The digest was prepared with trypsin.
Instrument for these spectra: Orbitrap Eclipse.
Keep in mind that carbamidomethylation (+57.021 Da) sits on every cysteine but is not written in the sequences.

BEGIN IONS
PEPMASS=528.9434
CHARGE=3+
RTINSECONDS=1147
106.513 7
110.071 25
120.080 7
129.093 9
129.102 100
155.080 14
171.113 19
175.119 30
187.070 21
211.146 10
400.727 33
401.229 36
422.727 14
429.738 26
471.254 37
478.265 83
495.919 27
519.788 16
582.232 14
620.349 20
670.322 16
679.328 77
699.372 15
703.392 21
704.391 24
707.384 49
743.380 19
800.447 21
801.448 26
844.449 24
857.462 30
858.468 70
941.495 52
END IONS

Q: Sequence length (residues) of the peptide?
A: Number of residues: 14.

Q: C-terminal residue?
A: Arginine, R.

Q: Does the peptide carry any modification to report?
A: No reportable modification.

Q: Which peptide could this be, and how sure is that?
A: VKGEETPHSFQVAR
Confidence: 0.99

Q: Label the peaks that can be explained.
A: 110.071 is imm. H, 120.080 is imm. F, 175.119 is y1, 211.146 is b2-NH3, 422.727 is y7++, 471.254 is y8++, 495.919 is y13+++, 620.349 is y5, 670.322 is b12++, 679.328 is y12++, 707.384 is y6, 743.380 is y13++, 844.449 is y7, 941.495 is y8